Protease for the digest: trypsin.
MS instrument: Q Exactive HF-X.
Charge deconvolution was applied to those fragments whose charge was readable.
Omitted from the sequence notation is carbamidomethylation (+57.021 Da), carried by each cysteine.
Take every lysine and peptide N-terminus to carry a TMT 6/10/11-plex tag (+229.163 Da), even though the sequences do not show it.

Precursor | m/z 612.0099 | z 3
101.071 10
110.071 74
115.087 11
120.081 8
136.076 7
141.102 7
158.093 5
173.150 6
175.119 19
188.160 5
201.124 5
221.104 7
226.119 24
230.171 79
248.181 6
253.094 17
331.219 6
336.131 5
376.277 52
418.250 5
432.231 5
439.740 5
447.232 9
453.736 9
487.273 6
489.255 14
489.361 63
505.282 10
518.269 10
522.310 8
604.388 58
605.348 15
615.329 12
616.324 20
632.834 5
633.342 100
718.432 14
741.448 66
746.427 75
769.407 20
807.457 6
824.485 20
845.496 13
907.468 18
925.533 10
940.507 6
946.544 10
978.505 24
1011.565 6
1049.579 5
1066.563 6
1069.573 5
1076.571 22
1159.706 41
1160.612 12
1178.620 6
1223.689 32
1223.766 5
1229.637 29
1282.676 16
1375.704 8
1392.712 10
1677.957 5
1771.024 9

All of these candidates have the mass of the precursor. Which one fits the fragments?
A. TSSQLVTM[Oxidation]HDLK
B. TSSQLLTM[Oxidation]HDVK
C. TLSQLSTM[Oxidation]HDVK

Option A. Ion types: b and y; matched: 11 for A, 6 for B and 2 for C.

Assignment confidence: very high
Ion assignments: 376.277 [y1+], 489.361 [y2+], 604.388 [y3+], 741.448 [y4+], 331.219 [b1+], 418.250 [b2+], 505.282 [b3+], 633.342 [b4+], 746.427 [b5+], 845.496 [b6+], 946.544 [b7+], 824.485 [y5-CH4SO+], 925.533 [y6-CH4SO+], 487.273 [b3-H2O+], 615.329 [b4-H2O+], 605.348 [a4+], 718.432 [a5+], 201.124 [int VT], 253.094 [int HD], 101.071 [imm(Q)], 110.071 [imm(H)], 230.171 [intact tag]